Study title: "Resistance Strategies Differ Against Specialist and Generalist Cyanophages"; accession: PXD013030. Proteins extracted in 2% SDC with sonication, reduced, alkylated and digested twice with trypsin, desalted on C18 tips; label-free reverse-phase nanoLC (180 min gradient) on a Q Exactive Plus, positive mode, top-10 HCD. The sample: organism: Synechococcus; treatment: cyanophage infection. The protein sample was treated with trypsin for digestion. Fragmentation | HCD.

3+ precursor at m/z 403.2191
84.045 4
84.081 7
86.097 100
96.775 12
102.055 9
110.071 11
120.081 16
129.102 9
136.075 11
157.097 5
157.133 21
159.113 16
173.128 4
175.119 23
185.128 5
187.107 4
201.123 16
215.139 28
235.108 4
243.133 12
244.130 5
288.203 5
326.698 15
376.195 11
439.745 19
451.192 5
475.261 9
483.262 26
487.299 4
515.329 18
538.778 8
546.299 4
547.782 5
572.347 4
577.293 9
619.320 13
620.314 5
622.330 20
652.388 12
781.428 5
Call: LESPEHIGAVR
Assignment confidence: 99%
PTMs: none
Elemental formula: C52H86N16O17
Calculated monoisotopic mass: 1206.6357 Da
Error: -0.2 ppm
Neutral mass: 1206.635 Da
Identified fragments: 86.097 -> imm L/I, 215.139 -> a2, 483.262 -> y9^2+, 175.119 -> y1, 439.745 -> y8^2+, 515.329 -> y5, 326.698 -> y6^2+, 652.388 -> y6, 243.133 -> b2, 110.071 -> imm H, 102.055 -> imm E, 538.778 -> y10-H2O^2+, 547.782 -> y10^2+, 451.192 -> internal-SPEH, 781.428 -> y7, 84.045 -> imm E-H2O